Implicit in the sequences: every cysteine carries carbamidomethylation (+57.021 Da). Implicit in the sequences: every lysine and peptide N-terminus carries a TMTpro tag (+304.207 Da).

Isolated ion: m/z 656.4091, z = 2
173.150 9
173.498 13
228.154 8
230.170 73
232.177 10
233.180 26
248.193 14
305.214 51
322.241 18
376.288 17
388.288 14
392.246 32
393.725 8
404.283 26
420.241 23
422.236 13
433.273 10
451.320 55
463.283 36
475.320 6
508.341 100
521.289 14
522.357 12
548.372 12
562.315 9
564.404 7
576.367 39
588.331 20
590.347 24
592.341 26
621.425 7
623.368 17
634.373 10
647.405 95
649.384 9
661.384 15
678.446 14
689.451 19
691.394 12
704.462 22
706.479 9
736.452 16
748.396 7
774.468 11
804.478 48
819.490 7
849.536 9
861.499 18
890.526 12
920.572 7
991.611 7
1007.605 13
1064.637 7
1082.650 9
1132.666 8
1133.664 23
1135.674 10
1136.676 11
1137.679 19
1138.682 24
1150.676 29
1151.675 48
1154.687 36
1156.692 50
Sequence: SLADIGK [25%]; DTLGLGK [15%]; DTLGIGK [15%]; something else [45%]
Observed mass: 1310.804 Da
Annotation under the best match: 451.320: y1+, 508.341: y2+, 621.425: y3+, 736.452: y4+, 920.572: y6+, 392.246: b1+, 576.367: b3+, 691.394: b4+, 804.478: b5+, 861.499: b6+, 548.372: a3+, 647.405: prec-H2O++, 305.214: intact tag

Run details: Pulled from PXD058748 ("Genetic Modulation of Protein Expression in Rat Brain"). The sample was prepared from Rattus norvegicus. The sample: material: whole brain. enzyme=trypsin. These are HCD spectra acquired on Orbitrap Fusion.